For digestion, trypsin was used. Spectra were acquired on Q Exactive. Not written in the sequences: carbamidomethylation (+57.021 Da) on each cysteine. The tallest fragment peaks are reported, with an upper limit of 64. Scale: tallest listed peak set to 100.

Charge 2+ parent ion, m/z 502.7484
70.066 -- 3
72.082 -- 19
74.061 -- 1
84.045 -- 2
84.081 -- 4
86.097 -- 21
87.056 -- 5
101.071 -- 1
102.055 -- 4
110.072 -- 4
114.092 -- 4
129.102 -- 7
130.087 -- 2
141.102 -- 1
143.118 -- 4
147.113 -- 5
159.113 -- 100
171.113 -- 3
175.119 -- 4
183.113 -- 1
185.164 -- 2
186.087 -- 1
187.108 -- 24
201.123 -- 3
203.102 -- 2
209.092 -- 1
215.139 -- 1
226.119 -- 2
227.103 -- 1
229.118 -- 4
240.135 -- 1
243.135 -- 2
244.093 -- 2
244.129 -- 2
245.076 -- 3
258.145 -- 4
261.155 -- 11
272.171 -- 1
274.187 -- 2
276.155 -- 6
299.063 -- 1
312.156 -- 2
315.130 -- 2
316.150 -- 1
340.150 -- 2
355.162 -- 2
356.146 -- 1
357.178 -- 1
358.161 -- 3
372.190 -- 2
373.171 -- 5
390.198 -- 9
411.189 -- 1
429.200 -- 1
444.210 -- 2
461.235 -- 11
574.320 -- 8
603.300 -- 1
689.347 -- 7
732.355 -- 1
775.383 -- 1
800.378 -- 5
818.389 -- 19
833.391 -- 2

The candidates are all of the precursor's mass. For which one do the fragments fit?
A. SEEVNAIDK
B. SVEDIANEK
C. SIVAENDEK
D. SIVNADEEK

Selected: B, SVEDIANEK.

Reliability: 99%
Annotated peaks:
147.113,y1
276.155,y2
390.198,y3
461.235,y4
574.320,y5
689.347,y6
818.389,y7
187.108,b2
316.150,b3
129.102,y1-H2O
130.087,y1-NH3
258.145,y2-H2O
372.190,y3-H2O
373.171,y3-NH3
444.210,y4-NH3
800.378,y7-H2O
159.113,a2
186.087,int AN
201.123,int VE-CO
229.118,int VE
244.093,int NE
245.076,int ED
315.130,int ANE
340.150,int EDI-H2O
358.161,int EDI
429.200,int EDIA
72.082,imm V
84.045,imm E-H2O
84.081,imm K-NH3
86.097,imm L/I
87.056,imm N
102.055,imm E